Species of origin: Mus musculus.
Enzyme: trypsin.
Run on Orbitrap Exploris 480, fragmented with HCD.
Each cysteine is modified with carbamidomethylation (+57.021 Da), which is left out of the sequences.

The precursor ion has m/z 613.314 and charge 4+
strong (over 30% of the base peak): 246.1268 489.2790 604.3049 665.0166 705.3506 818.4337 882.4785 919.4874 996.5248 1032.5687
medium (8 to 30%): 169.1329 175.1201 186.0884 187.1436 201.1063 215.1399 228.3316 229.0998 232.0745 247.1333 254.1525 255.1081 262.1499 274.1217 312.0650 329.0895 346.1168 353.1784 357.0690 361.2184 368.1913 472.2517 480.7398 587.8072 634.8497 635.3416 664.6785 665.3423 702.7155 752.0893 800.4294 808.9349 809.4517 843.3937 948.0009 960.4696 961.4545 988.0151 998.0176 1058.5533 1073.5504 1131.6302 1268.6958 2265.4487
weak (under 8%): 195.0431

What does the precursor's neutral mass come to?
2449.227 Da, found by subtracting 1.00728 from the m/z and multiplying the difference by 4.

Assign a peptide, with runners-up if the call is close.
NACLPMFGYKHVLTLTDQVSR [99%]

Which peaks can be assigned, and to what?
y1: 175.1201
b2: 186.0884
internal-LT-CO: 187.1436
internal-PM-CO: 201.1063
internal-LT: 215.1399
internal-PM: 229.0998
internal-AC: 232.0745
internal-CL-CO: 246.1268
y2: 262.1499
internal-CL: 274.1217
b3-NH3: 329.0895
b3: 346.1168
y6^2: 353.1784
y3: 361.2184
y4-NH3: 472.2517
y4: 489.2790
y5: 604.3049
y11^2: 634.8497
y17^3: 664.6785
y6: 705.3506
y7-H2O: 800.4294
y14^2: 808.9349
y7: 818.4337
y15^2: 882.4785
y8: 919.4874
y16^2: 948.0009
y17-NH3^2: 988.0151
y17^2: 996.5248
y9: 1032.5687
y10: 1131.6302
y11: 1268.6958

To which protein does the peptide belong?
Integrin beta-3 (Itgb3, O54890), residues 207 to 227.

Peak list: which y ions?
y1, y2, y3, y4, y5, y6, y7, y8, y9, y10, y11, y14, y15, y16 and y17.

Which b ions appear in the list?
b2 and b3.

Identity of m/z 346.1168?
Identity of m/z 346.1168: b3 - the first 3 residues (NAC), charge 1+.